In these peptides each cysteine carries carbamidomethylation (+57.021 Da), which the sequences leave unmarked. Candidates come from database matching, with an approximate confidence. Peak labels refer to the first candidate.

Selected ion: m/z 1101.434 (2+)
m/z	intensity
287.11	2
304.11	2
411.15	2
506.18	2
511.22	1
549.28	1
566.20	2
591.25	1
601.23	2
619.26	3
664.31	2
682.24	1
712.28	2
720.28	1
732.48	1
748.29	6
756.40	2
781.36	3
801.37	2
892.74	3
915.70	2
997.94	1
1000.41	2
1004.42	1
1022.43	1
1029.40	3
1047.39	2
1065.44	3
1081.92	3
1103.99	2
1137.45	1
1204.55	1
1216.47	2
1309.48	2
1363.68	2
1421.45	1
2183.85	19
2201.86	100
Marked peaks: y5 549.28 | y6 +D 664.31 | y9 +EDN 1022.43 | y10 +D 1137.45 | y18++ 1000.41 | b3 +SDT 304.11 | b5 +DS 506.18 | b6 +L 619.26 | b7 +E 748.29 | b10 +TDT 1065.44 | b12 +DE 1309.48 | y9-H2O 1004.42 | b10-H2O 1047.39 | parent 2201.86
Candidate sequences:
- SDTDSLETDTDEDNDSSVEK - fairly high
PTMs: none | Elemental formula: C84H132N22O47 | Calculated monoisotopic mass: 2200.8615 Da | Share of listed intensity explained: 68% | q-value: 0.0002 | Observed mass: 2200.853 Da | Residues the ladder does not order: S1-D2, D4-S5, T8-T10, D13-N14, S16-K20

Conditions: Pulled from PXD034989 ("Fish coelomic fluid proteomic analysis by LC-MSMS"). The study characterises the proteome of rainbow trout coelomic fluid and looks for proteins that explain why salmonid eggs stay viable after ovulation. Coelomic fluid from three salmonid species was compared with ovarian fluid from non-salmonid fishes. Rainbow trout coelomic fluid was also fractionated by gel filtration and anion exchange, and the fractions that preserved egg viability were analysed. The proteins were cleaved with trypsin. Spectra were acquired on timsTOF Pro.